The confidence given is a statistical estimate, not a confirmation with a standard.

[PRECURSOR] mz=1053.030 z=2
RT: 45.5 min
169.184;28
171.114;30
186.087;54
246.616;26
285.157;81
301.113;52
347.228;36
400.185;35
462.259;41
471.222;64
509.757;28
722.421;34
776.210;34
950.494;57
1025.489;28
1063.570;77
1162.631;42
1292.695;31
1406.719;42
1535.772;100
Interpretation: AVNADVEDEVLNNFIDSLK - 99%
PTMs: none | Calculated monoisotopic mass: 2104.0324 Da | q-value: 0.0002 | Observed mass: 2104.045 Da
Identified fragments:
171.11  b2
186.09  NA internal
285.16  b3
301.11  NAD internal
347.23  y3
400.19  VNAD internal
462.26  y4
471.22  b5
722.42  y6
950.49  y8
1063.57  y9
1162.63  y10
1406.72  y12
1535.77  y13

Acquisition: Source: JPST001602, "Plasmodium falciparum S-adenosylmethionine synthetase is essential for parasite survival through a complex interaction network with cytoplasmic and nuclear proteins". The sample: organism: Plasmodium falciparum; strain: NF54; extract: streptavidin pull-down of biotinylated proteins; method: nanoLC-MS/MS Orbitrap Exploris 480 DDA positive mode. Digestion enzyme: trypsin. The fragmentation method was HCD.